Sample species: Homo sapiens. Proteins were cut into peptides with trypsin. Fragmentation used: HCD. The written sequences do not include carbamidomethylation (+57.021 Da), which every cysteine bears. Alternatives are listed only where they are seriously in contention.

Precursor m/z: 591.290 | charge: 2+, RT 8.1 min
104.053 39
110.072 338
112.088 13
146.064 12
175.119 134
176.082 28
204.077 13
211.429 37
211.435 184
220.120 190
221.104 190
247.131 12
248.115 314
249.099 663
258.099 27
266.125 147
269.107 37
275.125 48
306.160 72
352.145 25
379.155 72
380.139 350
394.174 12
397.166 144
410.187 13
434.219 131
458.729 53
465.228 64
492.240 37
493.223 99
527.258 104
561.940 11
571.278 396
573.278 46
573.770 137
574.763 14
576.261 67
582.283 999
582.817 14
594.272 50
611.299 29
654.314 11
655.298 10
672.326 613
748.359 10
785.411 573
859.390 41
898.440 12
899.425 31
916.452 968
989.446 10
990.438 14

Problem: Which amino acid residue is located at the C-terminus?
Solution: R, that is, arginine.

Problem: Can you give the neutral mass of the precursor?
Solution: Computed: 1180.565 Da. Method: (m/z − 1.00728) × 2.

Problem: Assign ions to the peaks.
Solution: 175.119 [y1]; 306.160 [y2]; 434.219 [y3]; 571.278 [y4]; 672.326 [y5]; 785.411 [y6]; 916.452 [y7]; 458.729 [y7++]; 527.258 [y8++]; 266.125 [b2]; 397.166 [b3]; 611.299 [b5]; 748.359 [b6]; 654.314 [y5-H2O]; 655.298 [y5-NH3]; 898.440 [y7-H2O]; 899.425 [y7-NH3]; 248.115 [b2-H2O]; 249.099 [b2-NH3]; 379.155 [b3-H2O]; 380.139 [b3-NH3]; 492.240 [b4-H2O]; 493.223 [b4-NH3]; 594.272 [b5-NH3]; 859.390 [b7-NH3]; 989.446 [b8-H2O]; 990.438 [b8-NH3]; 582.283 [precursor-H2O++]; 269.107 [internal HM]; 104.053 [M immonium]; 110.072 [H immonium]; 112.088 [R-NH3 immonium]

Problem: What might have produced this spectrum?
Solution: QHMLTHQMR
Assignment confidence: 0.99